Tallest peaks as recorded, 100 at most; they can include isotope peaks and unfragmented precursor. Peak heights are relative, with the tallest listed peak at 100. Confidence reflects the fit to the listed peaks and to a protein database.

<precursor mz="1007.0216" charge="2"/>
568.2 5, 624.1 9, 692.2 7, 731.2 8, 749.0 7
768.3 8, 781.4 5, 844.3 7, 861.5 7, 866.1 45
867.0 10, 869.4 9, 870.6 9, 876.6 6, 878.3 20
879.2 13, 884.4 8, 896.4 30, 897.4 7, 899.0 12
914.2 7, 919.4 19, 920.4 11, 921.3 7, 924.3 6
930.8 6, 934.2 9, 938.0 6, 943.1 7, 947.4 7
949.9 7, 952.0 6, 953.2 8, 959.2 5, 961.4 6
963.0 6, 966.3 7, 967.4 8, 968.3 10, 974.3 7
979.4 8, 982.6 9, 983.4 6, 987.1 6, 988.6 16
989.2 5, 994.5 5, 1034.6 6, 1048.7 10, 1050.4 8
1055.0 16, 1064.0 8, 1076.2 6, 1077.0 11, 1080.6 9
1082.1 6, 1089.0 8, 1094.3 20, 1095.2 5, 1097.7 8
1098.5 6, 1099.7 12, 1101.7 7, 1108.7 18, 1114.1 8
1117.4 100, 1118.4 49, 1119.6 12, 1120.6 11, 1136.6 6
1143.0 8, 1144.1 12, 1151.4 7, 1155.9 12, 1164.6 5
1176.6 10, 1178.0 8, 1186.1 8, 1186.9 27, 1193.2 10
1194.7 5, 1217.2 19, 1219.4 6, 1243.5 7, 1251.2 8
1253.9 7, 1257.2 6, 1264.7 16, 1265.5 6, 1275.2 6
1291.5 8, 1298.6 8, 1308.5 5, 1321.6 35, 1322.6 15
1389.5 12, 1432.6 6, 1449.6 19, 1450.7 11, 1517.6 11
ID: LCFTVQGFPTPVVQWYK
Assignment confidence: almost certain, 99%
Modified residues: none; Theoretical neutral mass: 2012.0230 Da; Bond coverage: 8 of 16; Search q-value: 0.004; Precursor neutral mass: 2012.029 Da
Fragment assignments: 624.1 y4, 692.2 b6, 731.2 b7-H2O, 878.3 b8-H2O, 879.2 b8-H2O isotope, 896.4 b8, 897.4 b8 isotope, 899.0 y15++, 919.4 y7, 920.4 y7 isotope, 1094.3 b10, 1095.2 b10 isotope, 1117.4 y9, 1118.4 y9 isotope, 1264.7 y10, 1265.5 y10 isotope, 1321.6 y11, 1322.6 y11 isotope, 1389.5 b13, 1432.6 y12-NH3, 1449.6 y12, 1450.7 y12 isotope, 1517.6 b14

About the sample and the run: Digested with trypsin. The technique used to fragment the peptides was CID. The fragment scans are low resolution (about ±0.5 m/z).